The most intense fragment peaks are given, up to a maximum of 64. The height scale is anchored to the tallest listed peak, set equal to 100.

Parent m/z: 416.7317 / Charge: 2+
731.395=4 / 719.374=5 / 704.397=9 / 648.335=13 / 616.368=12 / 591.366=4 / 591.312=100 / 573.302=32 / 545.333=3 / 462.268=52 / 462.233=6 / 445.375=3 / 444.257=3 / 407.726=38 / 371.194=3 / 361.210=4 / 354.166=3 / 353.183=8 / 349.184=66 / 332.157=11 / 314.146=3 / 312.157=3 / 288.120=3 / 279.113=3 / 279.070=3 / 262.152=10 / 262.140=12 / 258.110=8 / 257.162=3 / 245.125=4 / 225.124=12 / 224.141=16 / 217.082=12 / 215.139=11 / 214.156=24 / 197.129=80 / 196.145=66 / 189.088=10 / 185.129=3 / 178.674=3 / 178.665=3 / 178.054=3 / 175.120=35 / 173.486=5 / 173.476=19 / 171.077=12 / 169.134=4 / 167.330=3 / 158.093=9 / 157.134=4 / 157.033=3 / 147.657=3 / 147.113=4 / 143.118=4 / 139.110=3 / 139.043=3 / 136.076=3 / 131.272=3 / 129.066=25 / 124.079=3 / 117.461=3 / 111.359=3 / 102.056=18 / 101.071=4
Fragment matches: 175.12 [y1], 262.15 [y2], 349.18 [y3], 462.27 [y4], 591.31 [y5], 704.40 [y6], 371.19 [b3], 158.09 [y1-NH3], 245.13 [y2-NH3], 332.16 [y3-NH3], 444.26 [y4-H2O], 573.30 [y5-H2O], 224.14 [b2-H2O], 225.12 [b2-NH3], 353.18 [b3-H2O], 354.17 [b3-NH3], 101.07 [a1], 214.16 [a2], 407.73 [precursor-H2O^2], 102.06 [imm(E)]
Plausible peptides: {"QIEISSR": "99%"}
Precursor mass error: +4.6 ppm; Source protein: sulfate adenylyltransferase (sat, Q72CI8); Protein's organism: Nitratidesulfovibrio vulgaris; Measured neutral mass: 831.449 Da; Order not fixed by the main ion series: none

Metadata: Sample source (organism): Nitratidesulfovibrio vulgaris str. Hildenborough. Sample conditions: strain: Hildenborough DSM 644; material: whole cell pellet; treatment: no sulfamethoxazole; dose: 0 µM; medium: hydrogen, acetate, sulfate; time: day 31, late stationary phase; extract: tryptic digest of crude extract. Enzyme used for proteolysis: trypsin. Spectra were recorded on Orbitrap Fusion using HCD fragmentation.